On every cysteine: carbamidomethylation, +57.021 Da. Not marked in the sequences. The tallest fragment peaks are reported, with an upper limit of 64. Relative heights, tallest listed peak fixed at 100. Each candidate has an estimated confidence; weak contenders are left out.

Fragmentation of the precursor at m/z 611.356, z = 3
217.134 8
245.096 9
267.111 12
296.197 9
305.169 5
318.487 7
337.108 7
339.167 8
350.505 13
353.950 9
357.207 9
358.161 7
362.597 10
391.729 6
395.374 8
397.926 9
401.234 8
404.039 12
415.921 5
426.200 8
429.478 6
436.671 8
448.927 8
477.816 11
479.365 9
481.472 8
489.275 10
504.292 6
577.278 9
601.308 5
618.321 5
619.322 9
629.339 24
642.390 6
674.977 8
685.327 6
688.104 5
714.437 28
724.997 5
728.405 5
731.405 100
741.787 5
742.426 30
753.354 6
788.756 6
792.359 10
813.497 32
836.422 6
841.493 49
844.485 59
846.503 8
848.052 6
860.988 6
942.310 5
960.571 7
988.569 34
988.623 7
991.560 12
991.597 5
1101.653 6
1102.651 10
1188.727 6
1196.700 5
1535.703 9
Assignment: IDRPFLVFILENVTR (99%)
Molecular formula: C86H138N22O22
Monoisotopic mass: 1831.0356 Da
Backbone bonds with an ion: 7 of 14
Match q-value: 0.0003
Assignments: y6-H2O++ at 357.207 | y4+ at 489.275 | y5+ at 618.321 | b5+ at 629.339 | y6+ at 731.405 | b6+ at 742.426 | a7+ at 813.497 | b7+ at 841.493 | y7+ at 844.485 | a8+ at 960.571 | b8+ at 988.569 | y8+ at 991.560 | b9+ at 1101.653 | b10-H2O+ at 1196.700

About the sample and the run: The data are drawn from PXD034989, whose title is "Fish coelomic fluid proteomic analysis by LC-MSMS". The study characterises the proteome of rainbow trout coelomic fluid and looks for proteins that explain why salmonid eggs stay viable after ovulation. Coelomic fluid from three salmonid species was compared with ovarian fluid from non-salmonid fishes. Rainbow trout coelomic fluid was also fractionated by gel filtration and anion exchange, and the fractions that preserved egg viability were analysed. Digestion was done with trypsin. The peptides were measured on timsTOF Pro.